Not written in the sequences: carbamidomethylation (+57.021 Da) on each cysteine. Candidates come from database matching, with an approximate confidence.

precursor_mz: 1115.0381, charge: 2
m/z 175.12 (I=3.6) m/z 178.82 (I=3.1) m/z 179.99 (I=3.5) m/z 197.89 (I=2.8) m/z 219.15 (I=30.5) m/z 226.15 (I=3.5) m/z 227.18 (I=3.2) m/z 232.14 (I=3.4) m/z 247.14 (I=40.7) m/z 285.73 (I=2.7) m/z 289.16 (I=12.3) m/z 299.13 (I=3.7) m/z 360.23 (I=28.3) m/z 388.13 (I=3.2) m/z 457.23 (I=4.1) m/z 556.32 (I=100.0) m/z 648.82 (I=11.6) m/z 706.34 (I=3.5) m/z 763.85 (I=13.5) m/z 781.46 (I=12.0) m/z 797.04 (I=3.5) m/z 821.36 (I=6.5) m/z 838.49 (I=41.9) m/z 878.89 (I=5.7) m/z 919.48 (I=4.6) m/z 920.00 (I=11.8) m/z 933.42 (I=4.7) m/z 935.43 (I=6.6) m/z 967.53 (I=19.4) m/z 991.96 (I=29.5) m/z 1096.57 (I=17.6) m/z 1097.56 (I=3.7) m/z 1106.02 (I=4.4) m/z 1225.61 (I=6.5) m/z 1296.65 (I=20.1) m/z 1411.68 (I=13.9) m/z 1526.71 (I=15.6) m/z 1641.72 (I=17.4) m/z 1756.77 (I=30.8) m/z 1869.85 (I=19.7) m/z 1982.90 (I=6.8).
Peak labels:
* 175.12 = y1
* 219.15 = a2
* 226.15 = internal PK
* 227.18 = internal LL
* 232.14 = y2
* 247.14 = b2
* 289.16 = y3
* 360.23 = b3
* 388.13 = internal EEE
* 556.32 = y6
* 648.82 = y13²⁺
* 706.34 = y14²⁺
* 763.85 = y15²⁺
* 781.46 = y8
* 821.36 = y16²⁺
* 838.49 = y9
* 878.89 = y17²⁺
* 933.42 = b8
* 935.43 = y18²⁺
* 967.53 = y10
* 991.96 = y19²⁺
* 1096.57 = y11
* 1106.02 = parent-H2O²⁺
* 1225.61 = y12
* 1296.65 = y13
* 1411.68 = y14
* 1526.71 = y15
* 1641.72 = y16
* 1756.77 = y17
* 1869.85 = y18
* 1982.90 = y19
Plausible peptides:
1. FVLLDDDDAEEEGPKPGLGGR (confidence 0.99)
Mass error: +0.9 ppm; Intensity explained: 92%; Bonds covered: 16 of 20; From protein: Ribosome quality control complex subunit TCF25 (Tcf25, Q8R3L2); Protein positions: 26-46; Residues the ladder does not order: F1-V2, P14-K15, P16-L18

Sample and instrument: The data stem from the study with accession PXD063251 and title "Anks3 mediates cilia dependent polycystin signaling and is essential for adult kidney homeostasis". The sample analysed here came from Mus musculus. Protein digestion was performed with trypsin. What were the spectra measured on? Q Exactive Plus.